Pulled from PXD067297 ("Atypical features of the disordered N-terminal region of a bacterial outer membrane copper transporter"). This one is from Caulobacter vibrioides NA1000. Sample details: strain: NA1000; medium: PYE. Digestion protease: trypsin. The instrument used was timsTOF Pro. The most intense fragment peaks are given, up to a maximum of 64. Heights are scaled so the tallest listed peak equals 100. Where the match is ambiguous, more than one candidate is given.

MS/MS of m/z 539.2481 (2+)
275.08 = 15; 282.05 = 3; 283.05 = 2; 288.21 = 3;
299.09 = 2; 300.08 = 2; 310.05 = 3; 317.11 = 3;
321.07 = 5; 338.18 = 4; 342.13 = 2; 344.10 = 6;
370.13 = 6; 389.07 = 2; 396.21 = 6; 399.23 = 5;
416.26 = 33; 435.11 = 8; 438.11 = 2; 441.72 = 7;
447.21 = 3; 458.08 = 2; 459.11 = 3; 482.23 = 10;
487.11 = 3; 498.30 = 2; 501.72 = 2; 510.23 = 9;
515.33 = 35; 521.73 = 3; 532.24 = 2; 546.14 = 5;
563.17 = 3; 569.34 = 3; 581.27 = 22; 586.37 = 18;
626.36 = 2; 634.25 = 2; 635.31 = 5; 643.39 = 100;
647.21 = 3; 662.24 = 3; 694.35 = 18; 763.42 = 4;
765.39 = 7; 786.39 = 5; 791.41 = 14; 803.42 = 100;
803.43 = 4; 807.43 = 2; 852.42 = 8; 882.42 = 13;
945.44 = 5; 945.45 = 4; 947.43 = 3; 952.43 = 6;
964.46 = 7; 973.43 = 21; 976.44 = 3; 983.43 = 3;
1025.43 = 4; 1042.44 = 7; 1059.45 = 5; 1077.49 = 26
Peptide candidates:
* NC[Carbamidomethyl]C[Carbamidomethyl]GAVQIR: 0.99
Modifications: carbamidomethylation on C2 and carbamidomethylation on C3 | Precursor error: -3.6 ppm | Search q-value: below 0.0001 | Residues whose order the peaks leave open: I8-R9
Peak identities:
275.08 = 15 b(2); 282.05 = 3 none; 283.05 = 2 none; 288.21 = 3 y(2);
299.09 = 2 none; 300.08 = 2 none; 310.05 = 3 none; 317.11 = 3 none;
321.07 = 5 internal C[Carbamidomethyl]C[Carbamidomethyl]; 338.18 = 4 none; 342.13 = 2 none; 344.10 = 6 none;
370.13 = 6 none; 389.07 = 2 none; 396.21 = 6 none; 399.23 = 5 y(3)-NH3;
416.26 = 33 y(3); 435.11 = 8 b(3); 438.11 = 2 none; 441.72 = 7 none;
447.21 = 3 none; 458.08 = 2 none; 459.11 = 3 none; 482.23 = 10 y(8)^2;
487.11 = 3 none; 498.30 = 2 y(4)-NH3; 501.72 = 2 none; 510.23 = 9 none;
515.33 = 35 y(4); 521.73 = 3 none; 532.24 = 2 none; 546.14 = 5 b(5)-NH3;
563.17 = 3 b(5); 569.34 = 3 y(5)-NH3; 581.27 = 22 none; 586.37 = 18 y(5);
626.36 = 2 y(6)-NH3; 634.25 = 2 a(6); 635.31 = 5 none; 643.39 = 100 y(6);
647.21 = 3 none; 662.24 = 3 b(6); 694.35 = 18 none; 763.42 = 4 none;
765.39 = 7 none; 786.39 = 5 y(7)-NH3; 791.41 = 14 none; 803.42 = 100 y(7);
803.43 = 4 none; 807.43 = 2 none; 852.42 = 8 none; 882.42 = 13 none;
945.44 = 5 none; 945.45 = 4 none; 947.43 = 3 none; 952.43 = 6 none;
964.46 = 7 none; 973.43 = 21 none; 976.44 = 3 none; 983.43 = 3 none;
1025.43 = 4 none; 1042.44 = 7 none; 1059.45 = 5 none; 1077.49 = 26 precursor